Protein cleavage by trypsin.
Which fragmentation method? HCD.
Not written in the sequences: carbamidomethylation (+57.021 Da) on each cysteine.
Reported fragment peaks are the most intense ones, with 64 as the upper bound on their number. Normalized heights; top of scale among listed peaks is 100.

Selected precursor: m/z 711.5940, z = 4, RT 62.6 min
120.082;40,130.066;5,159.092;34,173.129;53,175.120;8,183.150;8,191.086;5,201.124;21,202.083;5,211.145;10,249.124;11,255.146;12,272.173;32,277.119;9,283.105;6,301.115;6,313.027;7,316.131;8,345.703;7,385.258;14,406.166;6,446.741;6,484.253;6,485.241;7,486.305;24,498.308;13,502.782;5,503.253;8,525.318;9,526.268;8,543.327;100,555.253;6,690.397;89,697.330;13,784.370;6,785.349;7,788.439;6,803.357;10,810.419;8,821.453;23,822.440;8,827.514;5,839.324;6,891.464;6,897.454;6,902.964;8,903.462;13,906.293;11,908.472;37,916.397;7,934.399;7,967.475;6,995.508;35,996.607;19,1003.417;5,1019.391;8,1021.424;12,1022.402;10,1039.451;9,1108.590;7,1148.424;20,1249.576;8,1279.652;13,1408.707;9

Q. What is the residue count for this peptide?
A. The peptide has 27 residues.

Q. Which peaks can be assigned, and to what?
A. 120.082 = imm(F) | 159.092 = imm(W) | 173.129 = a2 | 175.120 = y1 | 183.150 = internal-PL-CO | 201.124 = b2 | 202.083 = internal-SN | 211.145 = internal-PL | 255.146 = y2-NH3 | 272.173 = y2 | 283.105 = internal-EGN-H2O | 301.115 = internal-EGN | 316.131 = internal-WE | 345.703 = y6++ | 385.258 = y3 | 485.241 = b5-H2O | 486.305 = y4 | 503.253 = b5 | 525.318 = y5-H2O | 526.268 = internal-PLWE | 543.327 = y5 | 690.397 = y6 | 697.330 = internal-PLWEGN | 803.357 = b9-H2O | 902.964 = y16++ | 903.462 = y16++ isotope | 908.472 = y8 | 934.399 = b10-H2O | 995.508 = y9 | 1021.424 = b11-H2O | 1022.402 = b11-NH3 | 1039.451 = b11 | 1108.590 = y10 | 1249.576 = b13 | 1279.652 = y12 | 1408.707 = y13

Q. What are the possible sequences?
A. {"SISNTSSGSMSPLWEGNLSSMFGTLPR": "99%"}

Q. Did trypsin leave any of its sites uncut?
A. The peptide contains none.